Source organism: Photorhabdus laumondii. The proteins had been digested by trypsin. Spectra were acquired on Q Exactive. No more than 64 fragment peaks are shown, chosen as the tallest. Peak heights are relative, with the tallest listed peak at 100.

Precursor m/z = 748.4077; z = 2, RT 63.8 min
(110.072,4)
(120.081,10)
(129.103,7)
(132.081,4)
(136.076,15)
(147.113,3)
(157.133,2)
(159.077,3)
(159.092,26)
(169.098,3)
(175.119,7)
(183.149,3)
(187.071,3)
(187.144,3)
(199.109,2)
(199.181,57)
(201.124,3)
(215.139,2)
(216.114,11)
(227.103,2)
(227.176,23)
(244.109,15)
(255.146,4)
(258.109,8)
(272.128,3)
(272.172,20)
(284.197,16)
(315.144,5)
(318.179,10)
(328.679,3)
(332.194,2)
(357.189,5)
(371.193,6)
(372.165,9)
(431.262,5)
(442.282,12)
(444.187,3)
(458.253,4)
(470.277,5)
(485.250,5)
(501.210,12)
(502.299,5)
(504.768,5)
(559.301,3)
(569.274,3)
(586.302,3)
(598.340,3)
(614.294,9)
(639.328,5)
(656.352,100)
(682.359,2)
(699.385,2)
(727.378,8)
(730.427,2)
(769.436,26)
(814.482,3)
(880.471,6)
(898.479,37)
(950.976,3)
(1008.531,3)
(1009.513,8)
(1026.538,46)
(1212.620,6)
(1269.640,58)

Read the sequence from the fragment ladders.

For the precursor at m/z 748.4077 in charge state 2+, the neutral mass is 1494.801 Da.

y ions in order from the C-terminus, measured from water plus a proton (19.018):
y1 175.119: +156.101 = R
y2 272.172: +97.053 = P
y3 458.253: +186.081 = W
y4 559.301: +101.048 = T
y5 656.352: +97.051 = P
y6 769.436: +113.084 = L/I
y7 898.479: +129.043 = E
y8 1026.538: +128.059 = Q
y9 1212.620: +186.082 = W
y10 1269.640: +57.020 = G
From the last y ion to the intact peptide (MH+): 226.17 = possibly L/I + L/I

The b series goes from the N-terminus, and its starting value is a proton (1.007):
b2 227.176: +226.169 = possibly L/I + L/I
b3 284.197: +57.021 = G
b4 470.277: +186.080 = W
b5 598.340: +128.063 = Q
b6 727.378: +129.038 = E

That gives {226.169}GWQELPTWPR; these steps do not settle the rest. L is written for L/I.

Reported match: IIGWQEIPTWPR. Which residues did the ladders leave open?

226.169 = II (calculated 226.168)
The peptide's calculated mass is 1494.798 Da.

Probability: 99%
Annotation: 175.119 y1, 272.172 y2, 458.253 y3, 559.301 y4, 656.352 y5, 769.436 y6, 898.479 y7, 1026.538 y8, 1212.620 y9, 1269.640 y10, 227.176 b2, 284.197 b3, 470.277 b4, 598.340 b5, 727.378 b6, 255.146 y2-NH3, 639.328 y5-NH3, 880.471 y7-H2O, 1008.531 y8-H2O, 1009.513 y8-NH3, 504.768 y8-H2O^2+, 199.181 a2, 442.282 a4, 699.385 a6, 199.109 PT internal, 216.114 GW-CO internal, 244.109 GW internal, 258.109 QE internal, 315.144 WQ internal, 357.189 IGW internal, 371.193 QEI internal, 372.165 GWQ internal, 444.187 WQE internal, 485.250 IGWQ internal, 501.210 GWQE internal, 159.092 immonium W